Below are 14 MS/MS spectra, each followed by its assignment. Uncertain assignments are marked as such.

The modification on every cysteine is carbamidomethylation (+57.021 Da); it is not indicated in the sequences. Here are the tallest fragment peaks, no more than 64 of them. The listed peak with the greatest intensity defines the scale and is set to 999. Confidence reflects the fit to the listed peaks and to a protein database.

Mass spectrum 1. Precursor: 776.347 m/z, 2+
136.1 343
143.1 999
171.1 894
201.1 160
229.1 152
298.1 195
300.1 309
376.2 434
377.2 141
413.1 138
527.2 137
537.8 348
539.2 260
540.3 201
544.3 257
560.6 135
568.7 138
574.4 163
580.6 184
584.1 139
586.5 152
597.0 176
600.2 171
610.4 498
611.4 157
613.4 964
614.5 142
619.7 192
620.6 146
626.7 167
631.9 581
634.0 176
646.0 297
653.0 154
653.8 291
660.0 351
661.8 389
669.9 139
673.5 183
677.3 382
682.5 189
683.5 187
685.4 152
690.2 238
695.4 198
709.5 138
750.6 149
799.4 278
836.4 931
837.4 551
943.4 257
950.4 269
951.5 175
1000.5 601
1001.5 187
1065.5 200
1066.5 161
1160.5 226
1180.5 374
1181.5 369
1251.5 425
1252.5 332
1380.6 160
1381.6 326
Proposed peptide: LDYCGGSGEPGGVQR (90%) / AVEADDNPEAYTQK via the M+1 peak (5%)
Bond coverage: 6 of 14 | Order taken from the database: L1-D2, G6-S7, G8-E9, P10-R15
Annotation (best match): y_6 (613.4), y_11 (1000.5), immonium Y (136.1), y_8 (799.4), y_10 (943.4), y_12 (1160.5), a_11 (1065.5), y_11 iso1 (1001.5), a_2 (201.1), b_2 (229.1), y_6 iso1 (614.5)

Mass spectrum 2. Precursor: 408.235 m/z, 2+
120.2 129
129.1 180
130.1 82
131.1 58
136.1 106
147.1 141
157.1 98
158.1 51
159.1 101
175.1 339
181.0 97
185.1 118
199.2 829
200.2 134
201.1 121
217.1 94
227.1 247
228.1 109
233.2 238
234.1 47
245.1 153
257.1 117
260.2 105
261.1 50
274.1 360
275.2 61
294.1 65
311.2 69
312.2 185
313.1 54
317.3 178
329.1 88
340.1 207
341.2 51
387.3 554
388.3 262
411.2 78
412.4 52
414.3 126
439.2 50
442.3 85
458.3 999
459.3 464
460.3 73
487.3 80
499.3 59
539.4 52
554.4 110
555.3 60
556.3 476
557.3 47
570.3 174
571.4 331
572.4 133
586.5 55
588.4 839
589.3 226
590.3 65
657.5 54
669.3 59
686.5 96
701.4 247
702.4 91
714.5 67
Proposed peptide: ENLAAGIK (80%) / ENIAQLK (15%)
Annotation (best match): b_6 (556.3), y_5 (459.3), y_4 (388.3), b_2-NH3 (227.1), b_3-NH3 (340.1), y_1-H2O (129.1), y_3 (317.3), y_1 (147.1), y_6 (572.4), y_2 (260.2), y_7 (686.5), a_3 (329.1), y_5-NH3 (442.3), b_4-NH3 (411.2), y_5 iso1 (460.3), b_5 (499.3), b_6-NH3 (539.4), b_6 iso1 (557.3)

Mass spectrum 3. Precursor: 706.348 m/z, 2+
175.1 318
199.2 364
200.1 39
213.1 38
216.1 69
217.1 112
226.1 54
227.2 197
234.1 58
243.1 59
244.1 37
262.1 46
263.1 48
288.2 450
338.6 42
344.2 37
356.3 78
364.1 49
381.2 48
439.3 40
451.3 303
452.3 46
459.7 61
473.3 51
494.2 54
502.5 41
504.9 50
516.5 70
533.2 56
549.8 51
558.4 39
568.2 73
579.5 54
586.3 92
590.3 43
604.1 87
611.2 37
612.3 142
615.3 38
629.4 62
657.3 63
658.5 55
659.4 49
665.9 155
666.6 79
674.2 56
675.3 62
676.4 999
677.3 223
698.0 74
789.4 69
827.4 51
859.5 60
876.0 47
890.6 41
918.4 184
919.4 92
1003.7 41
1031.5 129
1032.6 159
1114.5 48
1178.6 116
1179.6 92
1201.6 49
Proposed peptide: unknown

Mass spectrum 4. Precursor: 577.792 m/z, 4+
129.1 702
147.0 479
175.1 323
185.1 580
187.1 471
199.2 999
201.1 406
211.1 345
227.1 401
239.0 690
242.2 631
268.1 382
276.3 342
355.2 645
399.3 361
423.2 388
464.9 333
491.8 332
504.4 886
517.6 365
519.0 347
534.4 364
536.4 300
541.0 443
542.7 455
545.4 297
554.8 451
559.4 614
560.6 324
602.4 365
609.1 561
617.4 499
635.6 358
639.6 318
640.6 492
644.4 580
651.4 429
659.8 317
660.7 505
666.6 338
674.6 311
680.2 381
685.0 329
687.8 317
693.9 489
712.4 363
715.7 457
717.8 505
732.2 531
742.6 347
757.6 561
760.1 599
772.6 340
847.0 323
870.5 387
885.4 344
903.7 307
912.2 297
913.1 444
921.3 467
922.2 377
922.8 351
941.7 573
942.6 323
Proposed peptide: no peptide assigned

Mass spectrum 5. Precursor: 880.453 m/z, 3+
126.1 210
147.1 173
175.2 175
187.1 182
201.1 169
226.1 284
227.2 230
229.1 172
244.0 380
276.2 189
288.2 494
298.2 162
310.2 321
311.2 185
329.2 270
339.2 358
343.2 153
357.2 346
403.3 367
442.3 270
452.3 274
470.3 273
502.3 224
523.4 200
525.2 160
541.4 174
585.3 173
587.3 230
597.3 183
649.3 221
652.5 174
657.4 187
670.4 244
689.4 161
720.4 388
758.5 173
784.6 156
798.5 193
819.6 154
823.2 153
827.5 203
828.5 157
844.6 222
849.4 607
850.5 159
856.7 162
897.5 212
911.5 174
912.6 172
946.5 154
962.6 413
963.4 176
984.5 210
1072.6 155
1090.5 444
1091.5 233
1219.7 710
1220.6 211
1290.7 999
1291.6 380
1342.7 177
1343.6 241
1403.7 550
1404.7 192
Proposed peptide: no reliable match

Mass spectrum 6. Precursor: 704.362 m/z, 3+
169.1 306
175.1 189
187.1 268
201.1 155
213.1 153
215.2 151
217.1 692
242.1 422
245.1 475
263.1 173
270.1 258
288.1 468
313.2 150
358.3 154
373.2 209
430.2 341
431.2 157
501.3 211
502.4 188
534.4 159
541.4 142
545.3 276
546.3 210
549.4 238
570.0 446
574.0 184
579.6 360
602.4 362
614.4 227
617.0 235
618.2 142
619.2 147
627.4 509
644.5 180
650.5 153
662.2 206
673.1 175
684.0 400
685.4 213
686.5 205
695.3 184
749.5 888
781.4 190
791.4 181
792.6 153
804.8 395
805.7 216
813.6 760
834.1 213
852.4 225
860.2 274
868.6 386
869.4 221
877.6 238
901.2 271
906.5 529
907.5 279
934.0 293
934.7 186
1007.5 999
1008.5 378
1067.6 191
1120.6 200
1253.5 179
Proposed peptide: none found

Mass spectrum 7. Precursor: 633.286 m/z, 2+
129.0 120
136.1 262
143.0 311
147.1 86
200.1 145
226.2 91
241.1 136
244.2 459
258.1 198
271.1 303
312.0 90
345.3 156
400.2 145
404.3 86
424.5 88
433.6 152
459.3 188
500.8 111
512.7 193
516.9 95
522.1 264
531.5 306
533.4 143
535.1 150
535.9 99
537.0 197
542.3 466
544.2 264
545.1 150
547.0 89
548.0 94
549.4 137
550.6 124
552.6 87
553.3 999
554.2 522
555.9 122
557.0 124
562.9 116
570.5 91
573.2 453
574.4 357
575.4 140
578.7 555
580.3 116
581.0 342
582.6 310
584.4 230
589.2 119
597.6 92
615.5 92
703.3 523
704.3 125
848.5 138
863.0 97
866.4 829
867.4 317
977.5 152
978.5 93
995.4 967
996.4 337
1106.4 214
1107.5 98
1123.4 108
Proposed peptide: not identified

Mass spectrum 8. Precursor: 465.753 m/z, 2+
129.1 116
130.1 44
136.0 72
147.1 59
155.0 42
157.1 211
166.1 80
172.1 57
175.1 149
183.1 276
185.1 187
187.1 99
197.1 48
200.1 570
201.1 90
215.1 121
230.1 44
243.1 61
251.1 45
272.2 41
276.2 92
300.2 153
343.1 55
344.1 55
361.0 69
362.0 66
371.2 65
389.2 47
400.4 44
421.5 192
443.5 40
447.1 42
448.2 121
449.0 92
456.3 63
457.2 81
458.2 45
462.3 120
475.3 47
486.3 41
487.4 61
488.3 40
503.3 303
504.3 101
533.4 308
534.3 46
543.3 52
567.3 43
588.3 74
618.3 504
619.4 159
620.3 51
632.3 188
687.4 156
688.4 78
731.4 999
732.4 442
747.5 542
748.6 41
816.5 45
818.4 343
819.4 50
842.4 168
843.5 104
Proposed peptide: AQIDNLTR (95%)
Bond coverage: 6 of 7 | Order taken from the database: A1-Q2
Annotation: y_6 (731.4), b_2 (200.1), y_5 (618.3), y_6 iso1 (732.4), y_4 (503.3), b_2-NH3 (183.1), y_1-H2O (157.1), y_7-NH3 (842.4), y_5 iso1 (619.4), y_1 (175.1), y_7-NH3 iso1 (843.5), y_4 iso1 (504.3), y_2 (276.2), y_3-H2O (371.2), a_2 (172.1), y_3 (389.2), y_4-NH3 (486.3)

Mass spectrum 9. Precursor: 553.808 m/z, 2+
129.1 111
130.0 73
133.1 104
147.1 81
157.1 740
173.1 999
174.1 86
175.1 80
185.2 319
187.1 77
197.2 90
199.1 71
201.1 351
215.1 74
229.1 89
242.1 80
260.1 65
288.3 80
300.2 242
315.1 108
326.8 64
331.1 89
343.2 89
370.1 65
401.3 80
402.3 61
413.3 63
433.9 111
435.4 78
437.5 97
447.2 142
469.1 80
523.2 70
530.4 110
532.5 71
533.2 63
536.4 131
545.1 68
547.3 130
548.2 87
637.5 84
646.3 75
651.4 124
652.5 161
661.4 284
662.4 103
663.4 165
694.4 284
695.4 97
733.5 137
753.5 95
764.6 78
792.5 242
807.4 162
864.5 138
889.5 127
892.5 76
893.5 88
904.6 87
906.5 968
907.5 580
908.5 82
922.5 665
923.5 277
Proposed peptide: AIDLFTDAIK (98%)
Bond coverage: 8 of 9 | Order taken from the database: A1-I2
Annotation: a_2 (157.1), y_8 (922.5), b_2 (185.2), y_6 (694.4), b_6 (661.4), y_8 iso1 (923.5), b_3 (300.2), y_7 (807.4), y_5 (547.3), y_1-H2O (129.1), b_6 iso1 (662.4), y_6 iso1 (695.4), y_3 (331.1), y_1 (147.1), y_2 (260.1), b_4 (413.3)

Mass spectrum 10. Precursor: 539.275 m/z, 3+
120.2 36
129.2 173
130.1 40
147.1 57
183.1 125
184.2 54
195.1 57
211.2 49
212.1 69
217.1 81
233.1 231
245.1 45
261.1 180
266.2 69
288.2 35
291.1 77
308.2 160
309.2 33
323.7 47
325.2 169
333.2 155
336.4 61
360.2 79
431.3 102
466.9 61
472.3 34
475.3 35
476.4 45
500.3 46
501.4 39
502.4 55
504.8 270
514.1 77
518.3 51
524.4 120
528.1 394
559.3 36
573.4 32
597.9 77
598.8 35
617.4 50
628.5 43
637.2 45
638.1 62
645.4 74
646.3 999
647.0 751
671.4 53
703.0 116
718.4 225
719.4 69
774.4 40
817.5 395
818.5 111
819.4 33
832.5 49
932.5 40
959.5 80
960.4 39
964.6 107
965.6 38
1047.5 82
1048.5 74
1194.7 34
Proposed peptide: unassigned

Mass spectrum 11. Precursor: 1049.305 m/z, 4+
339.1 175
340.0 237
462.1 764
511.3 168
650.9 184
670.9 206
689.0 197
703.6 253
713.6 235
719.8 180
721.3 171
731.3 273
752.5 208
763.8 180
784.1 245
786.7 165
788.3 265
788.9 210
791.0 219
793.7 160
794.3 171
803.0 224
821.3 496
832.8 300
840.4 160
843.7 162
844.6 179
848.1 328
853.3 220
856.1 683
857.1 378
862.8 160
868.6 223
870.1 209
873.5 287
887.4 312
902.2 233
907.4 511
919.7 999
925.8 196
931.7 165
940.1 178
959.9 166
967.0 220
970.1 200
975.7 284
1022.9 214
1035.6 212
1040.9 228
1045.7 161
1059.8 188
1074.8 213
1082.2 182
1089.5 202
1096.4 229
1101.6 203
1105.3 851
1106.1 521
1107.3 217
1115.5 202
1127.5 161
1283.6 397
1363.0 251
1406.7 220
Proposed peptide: no reliable match

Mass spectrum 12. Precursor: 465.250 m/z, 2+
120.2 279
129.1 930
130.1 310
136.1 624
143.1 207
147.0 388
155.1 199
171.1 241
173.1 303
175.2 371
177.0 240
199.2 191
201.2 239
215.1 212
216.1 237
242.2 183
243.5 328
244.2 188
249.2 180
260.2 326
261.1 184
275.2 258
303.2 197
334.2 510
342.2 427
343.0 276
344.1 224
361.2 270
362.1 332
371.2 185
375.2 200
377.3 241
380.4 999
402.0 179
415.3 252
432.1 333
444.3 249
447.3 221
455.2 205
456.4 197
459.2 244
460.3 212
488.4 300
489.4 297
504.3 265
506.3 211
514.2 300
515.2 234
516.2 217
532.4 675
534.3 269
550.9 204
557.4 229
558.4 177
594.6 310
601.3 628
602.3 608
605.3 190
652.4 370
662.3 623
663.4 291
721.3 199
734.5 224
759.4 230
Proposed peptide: VAASPEDIK (95%)
Bond coverage: 7 of 8 | Order taken from the database: V1-A2
Annotation: y_7^2 (380.4), y_1-H2O (129.1), y_5 (601.3), y_1 (147.0), y_2 (260.2), y_4 (504.3), b_2 (171.1), y_7 (759.4), a_2 (143.1), y_3 (375.2), b_3 (242.2)

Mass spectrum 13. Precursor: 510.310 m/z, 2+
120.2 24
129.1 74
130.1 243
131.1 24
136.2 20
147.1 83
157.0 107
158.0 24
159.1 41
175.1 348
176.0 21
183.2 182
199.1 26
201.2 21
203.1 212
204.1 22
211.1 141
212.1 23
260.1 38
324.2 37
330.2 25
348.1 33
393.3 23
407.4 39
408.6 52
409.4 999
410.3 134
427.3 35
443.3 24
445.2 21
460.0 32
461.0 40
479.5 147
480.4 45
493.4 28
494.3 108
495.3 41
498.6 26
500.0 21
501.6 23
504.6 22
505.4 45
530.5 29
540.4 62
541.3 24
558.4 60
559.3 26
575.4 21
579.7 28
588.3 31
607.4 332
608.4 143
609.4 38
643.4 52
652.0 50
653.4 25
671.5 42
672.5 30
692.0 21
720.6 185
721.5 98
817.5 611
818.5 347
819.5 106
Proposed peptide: TTPLLSFLK (99%)
Bond coverage: 7 of 8 | Order taken from the database: none
Annotation: y_7^2 (409.4), y_7 (817.5), a_2 (175.1), y_7 iso1 (818.5), y_5 (607.4), y_1-NH3 (130.1), b_2 (203.1), y_6 (720.6), y_5 iso1 (608.4), y_4 (494.3), y_6 iso1 (721.5), y_1 (147.1), y_1-H2O (129.1), y_4 iso1 (495.3), y_3 (407.4), y_2 (260.1), immonium F (120.2)

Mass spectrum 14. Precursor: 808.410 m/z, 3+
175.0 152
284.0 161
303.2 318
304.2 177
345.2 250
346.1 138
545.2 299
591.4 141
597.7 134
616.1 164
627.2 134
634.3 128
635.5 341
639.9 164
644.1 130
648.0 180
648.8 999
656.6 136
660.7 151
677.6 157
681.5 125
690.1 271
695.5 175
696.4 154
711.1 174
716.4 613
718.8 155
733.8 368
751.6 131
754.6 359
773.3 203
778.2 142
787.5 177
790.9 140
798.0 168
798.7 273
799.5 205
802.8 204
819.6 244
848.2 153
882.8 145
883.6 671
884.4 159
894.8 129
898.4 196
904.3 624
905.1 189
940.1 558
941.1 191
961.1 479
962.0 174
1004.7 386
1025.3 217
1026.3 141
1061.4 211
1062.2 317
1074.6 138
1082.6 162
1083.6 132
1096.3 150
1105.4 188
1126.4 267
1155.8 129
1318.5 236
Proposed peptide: unknown

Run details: This one is from Homo sapiens. Recorded for this sample: strain: HEK293T; material: cells; treatment: biotin; extract: streptavidin pull-down of biotinylated proteins. Protease for the digest: trypsin. MS instrument: Orbitrap Fusion | fragmentation: HCD. Fragments were measured at unit resolution, so match them within 0.5 m/z.